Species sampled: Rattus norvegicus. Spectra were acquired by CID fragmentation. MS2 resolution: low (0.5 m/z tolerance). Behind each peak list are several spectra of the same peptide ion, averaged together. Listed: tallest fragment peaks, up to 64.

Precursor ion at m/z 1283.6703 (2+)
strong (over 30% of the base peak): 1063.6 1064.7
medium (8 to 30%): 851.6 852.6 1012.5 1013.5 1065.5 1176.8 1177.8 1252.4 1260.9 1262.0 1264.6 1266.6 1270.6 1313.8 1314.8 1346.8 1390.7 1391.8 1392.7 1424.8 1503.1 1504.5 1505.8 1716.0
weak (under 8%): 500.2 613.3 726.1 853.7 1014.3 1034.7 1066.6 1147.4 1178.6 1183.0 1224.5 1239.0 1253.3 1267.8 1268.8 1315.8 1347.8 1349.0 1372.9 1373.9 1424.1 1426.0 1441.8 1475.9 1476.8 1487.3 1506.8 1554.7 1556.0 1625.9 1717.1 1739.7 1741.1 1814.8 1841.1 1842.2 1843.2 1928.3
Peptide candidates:
#1 C(pyrocam)LNELITNALQHIPDVITYLSR (0.99)
Monoisotopic mass: 2565.3261 Da; Explained intensity: 55%; Taxon: Rattus norvegicus
Interpreted peaks: y7 (851.6), y9 +PD (1063.6), y10 +I (1176.8), y11 +H (1313.8), y12 +Q (1441.8), y14 +AL (1625.9), y16 +TN (1841.1), b4 (500.2), b5 +L (613.3), b9 (1012.5), b12 +LQH (1390.7), b15 +IPD (1716.0), y12-NH3 (1424.8), a13 (1475.9), y7 M+1 (852.6), b9 M+1 (1013.5), y9 M+1 (1064.7), y10 M+1 (1177.8), y11 M+1 (1314.8), b12 M+1 (1391.8), y12-NH3 M+1 (1426.0), b15 M+1 (1717.1)